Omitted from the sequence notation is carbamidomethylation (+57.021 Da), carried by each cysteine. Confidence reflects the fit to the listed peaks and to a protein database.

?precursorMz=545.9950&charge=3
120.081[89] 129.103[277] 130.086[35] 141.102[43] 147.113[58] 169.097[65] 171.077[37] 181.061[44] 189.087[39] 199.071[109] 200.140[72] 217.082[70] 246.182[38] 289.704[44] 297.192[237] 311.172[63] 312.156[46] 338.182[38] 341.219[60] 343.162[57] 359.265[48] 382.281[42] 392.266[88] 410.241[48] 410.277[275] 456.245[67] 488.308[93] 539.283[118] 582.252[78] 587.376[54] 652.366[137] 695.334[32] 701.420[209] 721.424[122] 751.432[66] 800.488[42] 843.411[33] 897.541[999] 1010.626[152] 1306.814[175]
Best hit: ESIPAKIPVNVELVK 0.99
Modified residues: none
Elemental formula: C75H130N18O22
Calculated mass: 1634.9607 Da
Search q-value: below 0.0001
Observed mass: 1634.963 Da
Order not shown by the fragments: E1-S2, P4-K6
Fragment annotation: y(1)-H2O 129.103, y(1)-NH3 130.086, int. PA-CO 141.102, y(1) 147.113, int. PA 169.097, a(2) 189.087, b(2)-H2O 199.071, int. AK 200.140, b(2) 217.082, y(2) 246.182, int. PAK 297.192, int. PVN 311.172, b(3)-H2O 312.156, int. NVE 343.162, y(3) 359.265, int. PVNV 410.241, int. IPAK 410.277, int. NVEL 456.245, y(4) 488.308, int. PVNVE 539.283, y(5) 587.376, int. PVNVEL 652.366, y(6) 701.420, b(7)-H2O 721.424, y(7) 800.488, y(8) 897.541, y(9) 1010.626, y(12) 1306.814

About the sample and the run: Recorded for this sample: organism: Treponema phagedenis; material: cell pellet. Digested with trypsin. Measurements were performed with Q Exactive as the instrument.